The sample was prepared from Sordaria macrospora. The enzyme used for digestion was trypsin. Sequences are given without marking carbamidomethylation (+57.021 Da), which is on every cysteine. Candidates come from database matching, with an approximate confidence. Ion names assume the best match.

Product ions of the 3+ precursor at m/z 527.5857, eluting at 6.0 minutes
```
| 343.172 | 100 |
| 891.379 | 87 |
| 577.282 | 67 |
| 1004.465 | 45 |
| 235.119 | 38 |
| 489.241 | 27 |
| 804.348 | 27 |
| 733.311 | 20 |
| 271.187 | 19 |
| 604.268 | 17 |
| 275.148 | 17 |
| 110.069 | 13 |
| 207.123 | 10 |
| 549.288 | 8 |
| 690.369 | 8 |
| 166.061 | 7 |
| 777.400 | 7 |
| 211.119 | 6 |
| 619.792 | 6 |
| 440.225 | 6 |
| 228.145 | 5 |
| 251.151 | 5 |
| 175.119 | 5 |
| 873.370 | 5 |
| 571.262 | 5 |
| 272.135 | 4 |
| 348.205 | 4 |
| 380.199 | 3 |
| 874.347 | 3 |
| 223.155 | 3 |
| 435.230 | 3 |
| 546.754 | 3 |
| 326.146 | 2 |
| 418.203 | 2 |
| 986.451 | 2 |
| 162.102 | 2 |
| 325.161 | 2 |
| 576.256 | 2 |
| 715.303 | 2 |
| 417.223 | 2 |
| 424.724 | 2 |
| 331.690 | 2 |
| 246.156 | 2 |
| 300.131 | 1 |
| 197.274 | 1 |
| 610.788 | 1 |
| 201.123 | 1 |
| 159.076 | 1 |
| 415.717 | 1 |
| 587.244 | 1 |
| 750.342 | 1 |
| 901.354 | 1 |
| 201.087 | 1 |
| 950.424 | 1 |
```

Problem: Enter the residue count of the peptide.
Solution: It has 14 residues.

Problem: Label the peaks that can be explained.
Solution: 175.119 [y1], 418.203 [y3], 489.241 [y4], 604.268 [y5], 733.311 [y6], 804.348 [y7], 891.379 [y8], 1004.465 [y9], 571.262 [y10^2], 619.792 [y11^2], 228.145 [b2], 343.172 [b3], 440.225 [b4], 577.282 [b5], 690.369 [b6], 777.400 [b7], 424.724 [b8^2], 546.754 [b10^2], 272.135 [y2-NH3], 587.244 [y5-NH3], 715.303 [y6-H2O], 873.370 [y8-H2O], 874.347 [y8-NH3], 986.451 [y9-H2O], 610.788 [y11-H2O^2], 211.119 [b2-NH3], 325.161 [b3-H2O], 326.146 [b3-NH3], 380.199 [b7-H2O^2], 415.717 [b8-H2O^2], 549.288 [a5], 159.076 [internal-SA], 201.087 [internal-AE], 201.123 [internal-LS], 207.123 [internal-PH-CO], 223.155 [internal-HL-CO], 235.119 [internal-PH], 251.151 [internal-HL], 348.205 [internal-PHL], 110.069 [immonium H]

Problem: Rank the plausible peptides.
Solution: ARDPHLSAEDAENR, probability 99%

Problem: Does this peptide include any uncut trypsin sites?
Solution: 1, C-terminal to R2.

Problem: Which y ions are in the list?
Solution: y1, y3, y4, y5, y6, y7, y8, y9, y10 and y11.